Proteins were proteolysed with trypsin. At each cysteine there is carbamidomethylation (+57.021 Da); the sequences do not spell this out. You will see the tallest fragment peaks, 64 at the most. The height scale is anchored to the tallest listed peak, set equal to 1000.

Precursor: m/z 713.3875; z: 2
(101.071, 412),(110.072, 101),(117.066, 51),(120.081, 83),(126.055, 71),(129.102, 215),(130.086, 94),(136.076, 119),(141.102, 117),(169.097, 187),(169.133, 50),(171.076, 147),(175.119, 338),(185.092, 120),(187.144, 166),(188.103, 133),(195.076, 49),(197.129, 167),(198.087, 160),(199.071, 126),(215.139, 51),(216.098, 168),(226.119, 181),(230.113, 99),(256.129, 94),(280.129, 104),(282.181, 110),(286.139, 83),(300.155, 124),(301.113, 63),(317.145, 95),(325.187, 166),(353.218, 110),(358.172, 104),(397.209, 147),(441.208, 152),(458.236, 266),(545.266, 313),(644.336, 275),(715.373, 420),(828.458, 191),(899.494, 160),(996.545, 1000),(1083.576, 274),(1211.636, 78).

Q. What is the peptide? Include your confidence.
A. LTQSPALAVSPGER
Posterior probability: 0.99

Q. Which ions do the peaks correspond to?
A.
- imm(Q), 101.071
- internal PA-CO, 141.102
- internal PA, 169.097
- y1, 175.119
- internal SP, 185.092
- a2, 187.144
- internal QS-CO, 188.103
- b2-H2O, 197.129
- internal QS-H2O, 198.087
- b2, 215.139
- internal QS, 216.098
- internal TQ, 230.113
- internal SPA, 256.129
- internal PAL, 282.181
- internal TQS, 317.145
- b3-H2O, 325.187
- internal PALA, 353.218
- y4-NH3, 441.208
- y4, 458.236
- y5, 545.266
- y6, 644.336
- y7, 715.373
- y8, 828.458
- y9, 899.494
- y10, 996.545
- y11, 1083.576
- y12, 1211.636

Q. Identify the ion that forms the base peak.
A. Peak m/z 996.545 -> y10: the last 10 residues (PALAVSPGER), charge 1+.